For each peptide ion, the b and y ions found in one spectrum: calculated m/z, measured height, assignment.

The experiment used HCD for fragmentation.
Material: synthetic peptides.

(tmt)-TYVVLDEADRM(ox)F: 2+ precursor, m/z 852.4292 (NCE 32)
-----
  920.529, 1000 = b6+
  593.350, 600 = b3+
  692.418, 600 = b4+
  696.372, 570 = b10++
  1235.636, 480 = b9+
  494.281, 370 = b2+
  331.218, 350 = b1+
  805.502, 350 = b5+
  1049.572, 280 = b7+
  469.223, 240 = y3+
  784.329, 190 = y6+
  1120.609, 130 = b8+
  769.890, 120 = b11++
  1111.509, 120 = y9+
  655.287, 110 = y5+
  1012.440, 110 = y8+
  899.356, 90 = y7+
  1210.577, 90 = y10+
  1373.641, 70 = y11+
  313.122, 50 = y2+
  166.086, 10 = y1+
-----

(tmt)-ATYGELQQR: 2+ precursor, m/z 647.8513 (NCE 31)
-----
  751.382, 1000 = b5+
  994.495, 590 = y8+
  864.466, 540 = b6+
  992.525, 450 = b7+
  544.320, 370 = y4+
  175.119, 300 = y1+
  301.207, 280 = b1+
  893.448, 280 = y7+
  1120.584, 240 = b8+
  730.384, 210 = y6+
  565.318, 150 = b3+
  622.340, 150 = b4+
  402.255, 140 = b2+
  303.178, 50 = y2+
  431.236, 40 = y3+
  673.363, 30 = y5+
-----

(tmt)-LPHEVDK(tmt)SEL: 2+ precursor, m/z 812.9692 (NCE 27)
-----
  343.254, 1000 = b1+
  641.846, 800 = y9++
  1282.684, 730 = y9+
  705.434, 330 = y4+
  920.504, 240 = b6+
  747.422, 220 = b9++
  919.530, 110 = y6+
  820.461, 100 = y5+
  639.385, 90 = b7++
  1048.572, 90 = y7+
  682.901, 80 = b8++
  805.477, 60 = b5+
  593.319, 50 = y8++
  577.366, 40 = b3+
  440.307, 30 = b2+
-----